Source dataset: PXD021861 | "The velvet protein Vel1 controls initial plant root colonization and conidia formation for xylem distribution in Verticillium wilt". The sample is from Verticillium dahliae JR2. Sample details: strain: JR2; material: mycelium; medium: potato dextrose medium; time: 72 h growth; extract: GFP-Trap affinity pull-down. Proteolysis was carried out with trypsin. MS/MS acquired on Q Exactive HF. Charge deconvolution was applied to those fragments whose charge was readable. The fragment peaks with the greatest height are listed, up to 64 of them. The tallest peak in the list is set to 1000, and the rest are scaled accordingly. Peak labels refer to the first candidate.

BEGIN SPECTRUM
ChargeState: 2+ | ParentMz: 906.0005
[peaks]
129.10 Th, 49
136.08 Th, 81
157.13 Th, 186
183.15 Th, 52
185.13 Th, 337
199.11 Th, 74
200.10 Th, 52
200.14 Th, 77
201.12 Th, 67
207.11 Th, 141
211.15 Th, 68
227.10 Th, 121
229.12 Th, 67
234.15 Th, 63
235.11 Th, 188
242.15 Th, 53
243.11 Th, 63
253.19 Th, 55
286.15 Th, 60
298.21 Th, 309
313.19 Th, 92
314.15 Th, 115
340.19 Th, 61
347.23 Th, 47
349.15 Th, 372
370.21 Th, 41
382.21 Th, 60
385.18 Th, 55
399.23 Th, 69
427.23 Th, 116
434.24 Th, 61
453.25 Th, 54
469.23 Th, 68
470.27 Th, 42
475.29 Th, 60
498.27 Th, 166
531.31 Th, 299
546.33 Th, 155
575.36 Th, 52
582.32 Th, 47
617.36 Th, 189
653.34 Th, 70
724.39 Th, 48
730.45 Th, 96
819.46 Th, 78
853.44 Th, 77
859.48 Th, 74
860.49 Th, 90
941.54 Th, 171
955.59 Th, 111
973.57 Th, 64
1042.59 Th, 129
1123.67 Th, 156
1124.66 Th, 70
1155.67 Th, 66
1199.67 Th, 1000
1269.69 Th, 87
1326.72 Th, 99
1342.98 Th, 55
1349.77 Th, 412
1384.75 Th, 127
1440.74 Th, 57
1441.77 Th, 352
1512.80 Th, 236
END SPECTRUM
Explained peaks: 234.15 -> y2, 531.31 -> y5, 955.59 -> y9, 1123.67 -> y11, 1349.77 -> y13, 235.11 -> b2, 349.15 -> b3, 129.10 -> y1-H2O, 207.11 -> a2, 340.19 -> IPE internal, 136.08 -> imm. Y
Sequence: AYNIPEPAPITIPLSSK (confidence 90%)
Calculated monoisotopic mass: 1809.9877 Da | Precursor mass error: -0.7 ppm | Bond coverage: 7 of 16 | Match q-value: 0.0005 | Residues the ladder does not order: A1-Y2, P5-E6, P7-A8, P9-I12, P13-S15, S16-K17